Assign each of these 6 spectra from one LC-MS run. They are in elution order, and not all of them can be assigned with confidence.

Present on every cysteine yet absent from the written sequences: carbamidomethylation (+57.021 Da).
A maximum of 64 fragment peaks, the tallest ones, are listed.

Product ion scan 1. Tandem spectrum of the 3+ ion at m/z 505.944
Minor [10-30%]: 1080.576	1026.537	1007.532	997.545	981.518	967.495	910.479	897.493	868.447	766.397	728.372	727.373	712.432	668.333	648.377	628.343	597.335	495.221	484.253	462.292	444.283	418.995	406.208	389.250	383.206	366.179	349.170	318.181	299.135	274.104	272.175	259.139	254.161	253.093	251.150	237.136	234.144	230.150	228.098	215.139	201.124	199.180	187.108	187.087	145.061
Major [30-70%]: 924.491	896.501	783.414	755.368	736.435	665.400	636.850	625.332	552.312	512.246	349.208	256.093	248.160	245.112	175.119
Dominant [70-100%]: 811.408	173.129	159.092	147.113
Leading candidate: SGVPREEIWLTTK
How sure: near certain, 99%
PTMs: none
Molecular formula: C68H110N18O21
Calculated monoisotopic mass: 1514.8093 Da
Explained intensity: 41%
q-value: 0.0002
Protein match: Glycerol 2-dehydrogenase (NADP(+)) (MMYC01_204901, A0A175W6C4)
Residues: 68-80
Order not shown by the fragments: S1-G2, P4-E7
Ion assignments:
- b2+, 145.061
- y1+, 147.113
- Imm-W, 159.092
- y2-H2O+, 230.150
- y2+, 248.160
- y3+, 349.208
- PRE internal, 383.206
- y4-H2O+, 444.283
- y4+, 462.292
- PREE internal, 512.246
- PREEI internal, 625.332
- y10-NH3++, 628.343
- y10++, 636.850
- y5+, 648.377
- a7+, 727.373
- b7+, 755.368
- PREEIW internal, 811.408
- b8+, 868.447

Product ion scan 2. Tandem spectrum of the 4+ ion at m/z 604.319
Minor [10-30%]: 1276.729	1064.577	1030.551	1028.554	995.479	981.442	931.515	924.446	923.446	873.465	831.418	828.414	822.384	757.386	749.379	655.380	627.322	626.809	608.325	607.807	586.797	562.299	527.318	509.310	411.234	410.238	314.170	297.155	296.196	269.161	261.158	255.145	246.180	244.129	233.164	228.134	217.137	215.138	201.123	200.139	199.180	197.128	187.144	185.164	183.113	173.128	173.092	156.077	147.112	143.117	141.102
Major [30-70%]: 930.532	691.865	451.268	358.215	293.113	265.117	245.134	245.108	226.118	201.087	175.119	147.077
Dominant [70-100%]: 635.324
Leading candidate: QVSLVINYDLPANRENYIHR
How sure: very likely, 90%
PTMs: none
Molecular formula: C107H168N32O32
Calculated monoisotopic mass: 2413.2502 Da
Explained intensity: 26%
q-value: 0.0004
Protein match: ATP-dependent RNA helicase eIF4A (MMYC01_208751, A0A175VR56)
Residues: 331-350
Order not shown by the fragments: Q1-V2, S3-V5, I6-Y8, A12-R14, E15-H19
Ion assignments:
- y1+, 175.119
- a2+, 200.139
- b2+, 228.134
- b3-H2O+, 297.155
- b4-H2O+, 410.238
- b5-H2O+, 509.310
- b5+, 527.318
- y9++, 586.797
- y10-NH3++, 626.809
- y10++, 635.324
- y11++, 691.865
- y12++, 749.379
- y6+, 831.418

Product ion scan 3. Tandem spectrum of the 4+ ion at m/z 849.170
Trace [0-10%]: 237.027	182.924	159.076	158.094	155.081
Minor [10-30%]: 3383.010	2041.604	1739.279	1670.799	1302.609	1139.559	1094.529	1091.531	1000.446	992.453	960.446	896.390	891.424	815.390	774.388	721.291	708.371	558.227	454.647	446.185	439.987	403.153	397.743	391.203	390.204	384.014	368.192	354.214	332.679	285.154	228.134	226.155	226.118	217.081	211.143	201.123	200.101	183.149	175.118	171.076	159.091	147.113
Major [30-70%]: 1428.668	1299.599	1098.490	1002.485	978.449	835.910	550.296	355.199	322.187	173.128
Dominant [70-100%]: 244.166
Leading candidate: VTGDQADKYLIATSEQPISAYHSDEWLQPK isolated at M+3
How sure: very likely, 90%
PTMs: none
Molecular formula: C151H228N38O51
Calculated monoisotopic mass: 3389.6416 Da
Explained intensity: 51%
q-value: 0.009
Protein match: Serine--tRNA ligase, cytoplasmic (MMYC01_200713, A0A175WDN5)
Residues: 226-255
Order not shown by the fragments: V1-T2, G3-K8, I11-Q16, P17-A20, S23-Q28
Ion assignments:
- y1+, 147.113
- TG internal, 159.076
- Imm-W, 159.091
- a2+, 173.128
- PI-CO internal, 183.149
- QA internal, 200.101
- b2+, 201.123
- PI internal, 211.143
- SE internal, 217.081
- QP internal, 226.118
- y2-H2O+, 226.155
- y2+, 244.166
- y3-H2O+, 354.214
- y3-NH3+, 355.199
- TSEQ internal, 446.185
- b8+, 815.390
- y14++, 835.910
- y15-NH3++, 891.424
- b9-H2O+, 960.446
- b9+, 978.449
- y8+, 1002.485
- b10+, 1091.531
- y9+, 1139.559
- y10+, 1302.609
- y14+, 1670.799

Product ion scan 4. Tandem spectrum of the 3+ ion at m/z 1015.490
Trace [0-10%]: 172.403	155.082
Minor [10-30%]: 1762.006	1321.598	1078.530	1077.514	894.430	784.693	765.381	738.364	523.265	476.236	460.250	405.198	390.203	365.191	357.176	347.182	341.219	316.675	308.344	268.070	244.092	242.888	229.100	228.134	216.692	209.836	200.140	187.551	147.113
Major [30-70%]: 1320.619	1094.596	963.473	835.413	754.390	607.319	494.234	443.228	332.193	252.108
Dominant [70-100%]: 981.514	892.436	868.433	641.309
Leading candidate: HNLEFINILNEDGTLNENAGPMFQGQK isolated at M+1
How sure: very likely, 90%
PTMs: none
Molecular formula: C132H203N37O44S
Calculated monoisotopic mass: 3042.4505 Da
Explained intensity: 79%
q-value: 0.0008
Protein match: Valine--tRNA ligase, mitochondrial (MMYC01_200826, A0A175WFP5)
Residues: 390-416
Order not shown by the fragments: H1-N2, N10-L15, N16-E17, G25-Q26
Ion assignments:
- y1+, 147.113
- GP internal, 155.082
- NL-CO internal, 200.140
- NL internal, 228.134
- PM internal, 229.100
- NE internal, 244.092
- b2+, 252.108
- y3+, 332.193
- INI internal, 341.219
- b3-H2O+, 347.182
- NLE internal, 357.176
- b3+, 365.191
- LEF internal, 390.203
- y4-NH3+, 443.228
- y4+, 460.250
- b4+, 494.234
- y5+, 607.319
- b5+, 641.309
- y6+, 738.364
- b6+, 754.390
- y7+, 835.413
- b7+, 868.433
- y8+, 892.436
- y9+, 963.473
- b8+, 981.514
- y10+, 1077.514
- b9+, 1094.596
- y12+, 1320.619

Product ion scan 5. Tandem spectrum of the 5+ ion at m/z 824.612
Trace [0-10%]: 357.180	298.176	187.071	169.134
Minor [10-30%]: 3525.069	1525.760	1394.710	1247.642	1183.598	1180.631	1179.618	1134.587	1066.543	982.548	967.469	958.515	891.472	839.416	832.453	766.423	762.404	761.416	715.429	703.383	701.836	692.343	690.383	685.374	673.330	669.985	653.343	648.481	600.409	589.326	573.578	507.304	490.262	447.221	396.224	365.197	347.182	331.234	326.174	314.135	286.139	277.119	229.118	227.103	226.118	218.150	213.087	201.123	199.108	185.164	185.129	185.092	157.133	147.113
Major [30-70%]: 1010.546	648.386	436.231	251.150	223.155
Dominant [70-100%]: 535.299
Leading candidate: HINAVLAGDPDIGNRLPFPTDTFEMFDECKDGLVLAK isolated at M+3
How sure: very likely, 90%
PTMs: only the fixed ones
Molecular formula: C183H283N47O57S2
Calculated monoisotopic mass: 4115.0132 Da
Explained intensity: 58%
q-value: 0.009
Protein match: Fimbrin (MMYC01_207740, A0A175VW66)
Residues: 148-184
Order not shown by the fragments: H1-I2, A7-D9, P10-I12, G13-E24, D27-K30, G32-V34
Ion assignments:
- y1+, 147.113
- LA-CO internal, 157.133
- DP-CO internal, 185.092
- LA internal, 185.129
- PT internal, 199.108
- y2-NH3+, 201.123
- DP internal, 213.087
- y2+, 218.150
- a2+, 223.155
- DI internal, 229.118
- b2+, 251.150
- FE internal, 277.119
- DIG internal, 286.139
- PTD internal, 314.135
- PDI internal, 326.174
- y3+, 331.234
- b3-H2O+, 347.182
- LAGD internal, 357.180
- b3+, 365.197
- b4+, 436.231
- a5+, 507.304
- b5+, 535.299
- y6+, 600.409
- b6+, 648.386
- y7+, 715.429
- b9+, 891.472
- y25+++, 967.469
- y11+, 1247.642
- y12+, 1394.710
- y13+, 1525.760

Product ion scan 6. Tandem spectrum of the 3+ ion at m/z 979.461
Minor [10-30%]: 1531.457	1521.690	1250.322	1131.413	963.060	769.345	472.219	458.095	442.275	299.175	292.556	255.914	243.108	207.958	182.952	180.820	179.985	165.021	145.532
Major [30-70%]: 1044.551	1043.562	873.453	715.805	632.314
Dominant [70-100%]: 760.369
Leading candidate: YSHDN(deam)DNDVALNAIFAMGLLGAGTNNAR isolated at M+1
How sure: long shot, 20%
Next best: YSHDNDN(deam)DVALNAIFAMGLLGAGTNNAR isolated at M+1 (long shot, 20%); YSHDNDNDVALN(deam)AIFAMGLLGAGTNNAR isolated at M+1 (long shot, 20%)
Ion assignments (first sequence):
- ALN internal, 299.175
- y6+, 632.314
- b13++, 715.805
- y8+, 760.369
- y9+, 873.453
- y11+, 1043.562

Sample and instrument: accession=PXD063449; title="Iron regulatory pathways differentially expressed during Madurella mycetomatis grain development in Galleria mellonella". Species: Madurella mycetomatis. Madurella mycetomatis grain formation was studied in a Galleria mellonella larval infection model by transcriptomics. Recorded for this sample: strain: MM55; material: mycelia; treatment: iron limitation; time: 7 days; medium: iron-deplete yeast nitrogen base with glucose and glutamine, pH 6.5; extract: SDS lysate, FASP tryptic digest. Enzyme: trypsin. The instrument in this experiment was Q Exactive; ions were fragmented by HCD.